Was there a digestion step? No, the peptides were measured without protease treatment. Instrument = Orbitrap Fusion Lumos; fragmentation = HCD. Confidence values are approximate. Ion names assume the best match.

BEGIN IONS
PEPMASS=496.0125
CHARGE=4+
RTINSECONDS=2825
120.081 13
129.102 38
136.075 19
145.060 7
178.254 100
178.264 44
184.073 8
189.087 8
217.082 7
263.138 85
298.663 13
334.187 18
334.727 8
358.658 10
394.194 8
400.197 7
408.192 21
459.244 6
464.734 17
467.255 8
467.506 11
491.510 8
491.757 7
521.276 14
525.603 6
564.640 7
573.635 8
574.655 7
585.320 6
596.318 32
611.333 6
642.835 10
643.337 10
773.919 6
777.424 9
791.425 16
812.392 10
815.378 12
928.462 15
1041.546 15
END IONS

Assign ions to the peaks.
* 263.138 = y2
* 596.318 = y5
* 408.192 = b7^2+
* 136.075 = Imm-Y
* 334.187 = int PVH
* 464.734 = b8^2+
* 791.425 = b14^2+
* 928.462 = b8
* 1041.546 = b9
* 521.276 = b9^2+
* 298.663 = y5^2+
* 120.081 = Imm-F
* 815.378 = b7
* 467.506 = y16^4+ iso1
* 358.658 = b6^2+
* 812.392 = y7
* 491.510 = prec-18^4+
* 573.635 = b15^3+
* 189.087 = int SE-28
* 467.255 = y16^4+
* 217.082 = int SE
* 400.197 = y3
* 491.757 = prec-17^4+
* 145.060 = a2
* 574.655 = y14^3+
* 585.320 = b10^2+

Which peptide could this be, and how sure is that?
DGSHRYVILKSEPVHPF
Est. probability: 99%
Not ruled out: none found